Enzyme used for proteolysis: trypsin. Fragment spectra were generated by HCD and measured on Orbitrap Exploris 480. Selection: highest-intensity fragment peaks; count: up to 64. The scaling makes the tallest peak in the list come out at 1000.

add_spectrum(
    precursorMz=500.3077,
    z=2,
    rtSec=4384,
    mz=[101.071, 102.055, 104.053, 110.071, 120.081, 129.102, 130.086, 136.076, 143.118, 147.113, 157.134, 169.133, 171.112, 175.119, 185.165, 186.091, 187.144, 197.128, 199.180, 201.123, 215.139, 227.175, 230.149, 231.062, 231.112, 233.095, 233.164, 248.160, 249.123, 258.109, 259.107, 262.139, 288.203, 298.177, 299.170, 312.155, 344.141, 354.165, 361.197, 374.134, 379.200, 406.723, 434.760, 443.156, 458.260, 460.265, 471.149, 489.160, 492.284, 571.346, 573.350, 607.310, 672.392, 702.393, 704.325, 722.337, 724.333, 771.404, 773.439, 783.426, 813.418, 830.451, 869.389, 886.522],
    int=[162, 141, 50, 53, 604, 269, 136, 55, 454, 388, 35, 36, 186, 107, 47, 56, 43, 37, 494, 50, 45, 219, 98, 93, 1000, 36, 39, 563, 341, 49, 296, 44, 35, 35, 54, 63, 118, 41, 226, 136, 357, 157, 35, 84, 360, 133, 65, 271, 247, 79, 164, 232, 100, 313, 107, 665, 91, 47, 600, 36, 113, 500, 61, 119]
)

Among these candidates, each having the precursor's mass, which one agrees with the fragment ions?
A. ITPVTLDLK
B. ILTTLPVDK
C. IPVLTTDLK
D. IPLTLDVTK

Answer: B

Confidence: secure
Peaks accounted for: y1-H2O (129.102), y1-NH3 (130.086), y1 (147.113), a2 (199.180), b2 (227.175), y2 (262.139), int PVD (312.155), y8-H2O++ (434.760), y4 (458.260), y5 (571.346), y6 (672.392), y7 (773.439), y8 (886.522)
Apparently also in the isolation window: EFDDLMTK (2+, m/z 499.73): y2 (248.160), y3 (379.200), y4 (492.284), y5 (607.310), y6 (722.337)